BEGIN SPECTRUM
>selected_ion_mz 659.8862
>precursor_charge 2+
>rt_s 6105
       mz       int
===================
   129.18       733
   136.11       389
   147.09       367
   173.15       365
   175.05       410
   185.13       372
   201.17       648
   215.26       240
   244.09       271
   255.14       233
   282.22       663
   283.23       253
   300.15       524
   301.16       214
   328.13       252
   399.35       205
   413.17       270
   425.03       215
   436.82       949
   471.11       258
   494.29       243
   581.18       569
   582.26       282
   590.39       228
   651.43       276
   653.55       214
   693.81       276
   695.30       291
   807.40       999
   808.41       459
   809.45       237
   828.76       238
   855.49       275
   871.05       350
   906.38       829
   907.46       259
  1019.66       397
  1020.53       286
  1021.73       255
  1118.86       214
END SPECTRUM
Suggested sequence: ISVLVLLSEMSK - almost certain, 99%
PTMs: none
Elemental formula: C59H107N13O18S
Precursor mass error: +0.1 ppm
Explained intensity: 54%
Bond coverage: 6 of 11
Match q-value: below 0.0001
Order not shown by the fragments: I1-S2, S8-S11
Peak annotations: 129.18 y1-H2O+ | 147.09 y1+ | 173.15 a2+ | 201.17 b2+ | 282.22 b3-H2O+ | 300.15 b3+ | 413.17 b4+ | 494.29 y4+ or b5-H2O+ | 581.18 y5+ | 582.26 y5+ 13C | 807.40 y7+ | 808.41 y7+ 13C | 906.38 y8+ | 907.46 y8+ 13C | 1019.66 y9+ | 1020.53 y9+ 13C | 1118.86 y10+

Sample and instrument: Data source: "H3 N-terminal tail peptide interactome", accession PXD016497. The origin of the sample is Xenopus laevis. Sample details: material: egg extract; extract: biotinylated H3.3 N-terminal tail peptide pull-down, streptavidin beads. Proteins were cut into peptides with trypsin. These are HCD spectra acquired on Orbitrap Fusion. Fragment m/z values are accurate only to about 0.5.